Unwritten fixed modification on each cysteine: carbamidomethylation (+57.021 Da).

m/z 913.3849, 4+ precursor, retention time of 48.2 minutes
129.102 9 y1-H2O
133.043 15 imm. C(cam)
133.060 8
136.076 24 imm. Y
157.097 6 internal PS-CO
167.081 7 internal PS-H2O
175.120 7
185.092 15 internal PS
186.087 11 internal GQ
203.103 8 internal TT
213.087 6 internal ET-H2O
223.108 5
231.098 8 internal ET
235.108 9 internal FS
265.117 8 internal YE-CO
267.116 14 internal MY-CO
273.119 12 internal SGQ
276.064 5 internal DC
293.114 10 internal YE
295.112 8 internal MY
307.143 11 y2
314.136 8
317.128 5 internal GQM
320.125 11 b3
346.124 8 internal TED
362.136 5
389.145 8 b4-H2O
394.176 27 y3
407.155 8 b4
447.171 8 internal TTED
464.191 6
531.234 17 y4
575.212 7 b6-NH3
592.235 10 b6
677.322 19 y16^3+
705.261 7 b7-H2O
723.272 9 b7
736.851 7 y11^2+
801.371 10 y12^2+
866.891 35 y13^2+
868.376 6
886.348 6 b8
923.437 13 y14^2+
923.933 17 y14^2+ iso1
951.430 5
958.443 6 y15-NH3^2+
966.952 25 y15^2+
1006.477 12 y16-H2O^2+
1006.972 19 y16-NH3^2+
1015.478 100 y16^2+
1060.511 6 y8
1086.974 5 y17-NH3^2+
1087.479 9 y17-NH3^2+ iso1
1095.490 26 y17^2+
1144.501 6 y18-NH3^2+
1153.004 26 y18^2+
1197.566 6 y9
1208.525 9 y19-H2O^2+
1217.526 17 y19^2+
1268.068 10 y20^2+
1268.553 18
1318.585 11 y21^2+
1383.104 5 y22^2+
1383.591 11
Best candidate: GDFSGQMYETTEDCPSIMEQFHMREIHSCK
Certainty: 0.99
Also possible: none found
Mods: only the fixed ones
Molecular formula: C152H228N42O53S5
Calculated mass: 3649.5040 Da
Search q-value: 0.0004
From protein: Gamma-crystallin S (CRYGS, P22914)
Position in protein: 102-131
Precursor neutral mass: 3649.510 Da

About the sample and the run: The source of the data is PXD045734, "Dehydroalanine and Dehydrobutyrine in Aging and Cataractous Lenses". Sample source (organism): Homo sapiens. Experimental condition: material: lens fiber cells; extract: urea-soluble fraction; lens region: inner nucleus. enzyme=trypsin. Mass spectrometer Q Exactive, fragmentation HCD.